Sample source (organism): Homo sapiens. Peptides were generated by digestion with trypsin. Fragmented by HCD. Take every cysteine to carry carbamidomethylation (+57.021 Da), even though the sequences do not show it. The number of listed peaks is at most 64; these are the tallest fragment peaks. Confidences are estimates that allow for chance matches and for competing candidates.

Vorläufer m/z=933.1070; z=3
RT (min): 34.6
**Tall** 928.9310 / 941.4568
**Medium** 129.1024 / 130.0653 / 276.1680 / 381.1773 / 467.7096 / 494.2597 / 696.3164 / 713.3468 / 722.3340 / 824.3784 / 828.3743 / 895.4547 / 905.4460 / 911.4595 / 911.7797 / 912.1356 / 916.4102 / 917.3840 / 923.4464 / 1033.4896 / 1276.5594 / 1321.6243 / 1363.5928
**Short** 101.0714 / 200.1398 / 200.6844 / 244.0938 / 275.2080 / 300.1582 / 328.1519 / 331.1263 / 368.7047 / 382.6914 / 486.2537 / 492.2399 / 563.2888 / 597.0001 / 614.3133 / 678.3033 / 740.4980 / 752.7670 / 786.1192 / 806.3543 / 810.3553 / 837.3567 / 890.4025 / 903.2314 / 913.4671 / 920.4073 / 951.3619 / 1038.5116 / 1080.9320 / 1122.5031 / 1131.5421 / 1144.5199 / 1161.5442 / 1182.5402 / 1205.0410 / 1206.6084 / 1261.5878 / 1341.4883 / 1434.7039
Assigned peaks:
* 276.17 = y2
* 492.24 = y4
* 722.33 = y6
* 837.36 = y7
* 467.71 = y8 2+
* 1033.49 = y9
* 1161.54 = y10
* 1276.56 = y11
* 1363.59 = y12
* 928.93 = y17 2+
* 328.15 = b3
* 713.35 = b6
* 828.37 = b7
* 941.46 = b8
* 1038.51 = b9
* 1206.61 = b11
* 1321.62 = b12
* 1434.70 = b13
* 1261.59 = b23 2+
* 916.41 = y8-H2O
* 917.38 = y8-NH3
* 1144.52 = y10-NH3
* 920.41 = y17-NH3 2+
* 696.32 = b6-NH3
* 810.36 = b7-H2O
* 923.45 = b8-H2O
* 300.16 = a3
* 913.47 = a8
* 244.09 = internal DQ
* 331.13 = internal SDQ
* 381.18 = internal PPAD
* 486.25 = internal KEDI
* 494.26 = internal PPADL
* 101.07 = Q immonium
Possible peptides:
1. [+42.0106]-EGVQKEDIPPADLSDQVPDTESETR (confident, 99%)
Modified residues: acetylation on the N-terminus | Calculated monoisotopic mass: 2796.2937 Da | Precursor mass error: +1.9 ppm | Source protein: Complement C3 (C3, P01024) | Precursor neutral mass: 2796.299 Da